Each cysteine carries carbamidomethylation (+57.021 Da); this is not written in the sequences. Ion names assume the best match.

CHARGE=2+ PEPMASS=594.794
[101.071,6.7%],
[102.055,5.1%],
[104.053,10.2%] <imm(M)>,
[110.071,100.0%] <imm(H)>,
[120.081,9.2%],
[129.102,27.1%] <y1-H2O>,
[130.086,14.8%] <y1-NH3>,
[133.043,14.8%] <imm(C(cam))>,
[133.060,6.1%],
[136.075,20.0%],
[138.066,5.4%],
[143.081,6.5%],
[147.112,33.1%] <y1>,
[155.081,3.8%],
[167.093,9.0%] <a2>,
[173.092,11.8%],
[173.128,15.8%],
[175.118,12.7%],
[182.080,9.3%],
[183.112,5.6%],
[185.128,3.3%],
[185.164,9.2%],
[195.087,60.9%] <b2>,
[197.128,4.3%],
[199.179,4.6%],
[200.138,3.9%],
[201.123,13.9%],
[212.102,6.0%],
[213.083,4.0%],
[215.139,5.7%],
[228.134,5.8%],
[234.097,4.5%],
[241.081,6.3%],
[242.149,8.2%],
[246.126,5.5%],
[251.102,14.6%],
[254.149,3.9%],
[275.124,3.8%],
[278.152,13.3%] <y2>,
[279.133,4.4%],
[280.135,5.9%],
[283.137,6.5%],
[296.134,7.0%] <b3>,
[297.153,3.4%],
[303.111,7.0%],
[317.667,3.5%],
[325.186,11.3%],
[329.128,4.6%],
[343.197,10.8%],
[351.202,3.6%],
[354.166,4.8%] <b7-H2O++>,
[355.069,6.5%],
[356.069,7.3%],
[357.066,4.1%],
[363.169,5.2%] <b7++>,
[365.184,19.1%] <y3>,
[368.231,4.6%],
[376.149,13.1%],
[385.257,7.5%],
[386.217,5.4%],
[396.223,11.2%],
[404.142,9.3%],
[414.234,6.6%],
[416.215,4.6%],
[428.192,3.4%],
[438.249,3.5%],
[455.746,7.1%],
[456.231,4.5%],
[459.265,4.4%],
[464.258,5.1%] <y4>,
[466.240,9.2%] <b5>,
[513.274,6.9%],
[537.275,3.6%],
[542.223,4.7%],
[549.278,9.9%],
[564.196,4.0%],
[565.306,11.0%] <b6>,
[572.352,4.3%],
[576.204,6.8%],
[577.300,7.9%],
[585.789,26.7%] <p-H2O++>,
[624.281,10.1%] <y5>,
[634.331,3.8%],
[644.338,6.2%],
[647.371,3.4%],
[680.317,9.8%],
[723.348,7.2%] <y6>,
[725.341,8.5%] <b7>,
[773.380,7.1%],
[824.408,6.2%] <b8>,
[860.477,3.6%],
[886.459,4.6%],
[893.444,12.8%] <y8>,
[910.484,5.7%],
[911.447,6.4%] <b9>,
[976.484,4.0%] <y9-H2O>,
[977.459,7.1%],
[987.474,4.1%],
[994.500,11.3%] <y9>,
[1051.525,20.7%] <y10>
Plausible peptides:
1) HGTGIVCVSMK - 0.99
Calculated mass: 1187.5791 Da; Share of listed intensity explained: 48%; Cleavages seen: 9 of 10; Residues the ladder does not order: G4-I5

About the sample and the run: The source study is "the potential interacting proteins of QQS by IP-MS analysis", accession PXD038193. Sample origin: Arabidopsis thaliana. Sample details: material: anthers; time: flower stage 12-15; genotype: QQS overexpression (35S:QQS-GFP); extract: anti-GFP immunoprecipitation. The digesting enzyme was trypsin. Instrument: LTQ; fragmentation: HCD.